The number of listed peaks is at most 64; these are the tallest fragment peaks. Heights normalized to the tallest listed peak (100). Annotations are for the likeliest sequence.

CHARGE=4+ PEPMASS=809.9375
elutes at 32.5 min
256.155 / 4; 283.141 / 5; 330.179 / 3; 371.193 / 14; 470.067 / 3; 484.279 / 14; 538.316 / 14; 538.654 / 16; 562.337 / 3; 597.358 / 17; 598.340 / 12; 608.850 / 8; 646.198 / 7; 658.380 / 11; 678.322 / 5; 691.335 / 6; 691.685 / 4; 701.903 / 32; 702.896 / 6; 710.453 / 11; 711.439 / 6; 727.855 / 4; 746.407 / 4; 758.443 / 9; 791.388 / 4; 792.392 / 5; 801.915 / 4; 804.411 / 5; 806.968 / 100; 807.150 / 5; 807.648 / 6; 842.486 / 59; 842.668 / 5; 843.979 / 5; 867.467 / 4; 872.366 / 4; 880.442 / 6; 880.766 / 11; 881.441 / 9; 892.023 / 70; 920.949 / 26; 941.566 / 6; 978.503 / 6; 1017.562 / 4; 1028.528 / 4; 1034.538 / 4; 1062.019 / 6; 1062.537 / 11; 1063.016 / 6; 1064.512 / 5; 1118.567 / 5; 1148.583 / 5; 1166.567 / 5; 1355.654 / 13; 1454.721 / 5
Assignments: 256.155 -> y5++, 608.850 -> y13++, 658.380 -> y14++, 701.903 -> y15++, 758.443 -> y16++, 806.968 -> y17++, 538.316 -> y17+++, 842.486 -> y18++, 892.023 -> y19++, 941.566 -> y20++, 371.193 -> b3+, 484.279 -> b4+, 597.358 -> b5+, 710.453 -> b6+, 1355.654 -> b12+, 1454.721 -> b13+, 538.654 -> y17+++ isotope
Leading candidate: IEQLLLDEDGNDVVAPLSVAARPAAPAPAAPR (prob. 0.90)
Molecular formula: C142H234N40O46 | Calculated monoisotopic mass: 3235.7201 Da | Intensity explained: 64% | Bonds covered: 13 of 31 | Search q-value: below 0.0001 | Source protein: Exodeoxyribonuclease 7 small subunit (xseB, Q1D3G1) | Organism: Myxococcus xanthus | Order not fixed by the main ion series: I1-Q3, D7-D12, A20-A27, P28-R32

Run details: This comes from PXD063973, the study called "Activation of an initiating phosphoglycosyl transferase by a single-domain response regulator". Sample organism: Myxococcus xanthus DK 1622. Experimental condition: strain: DK1622 background; material: cells. Cleaved with trypsin. The measurements used Orbitrap Exploris 480 as the mass spectrometer and HCD for fragmentation.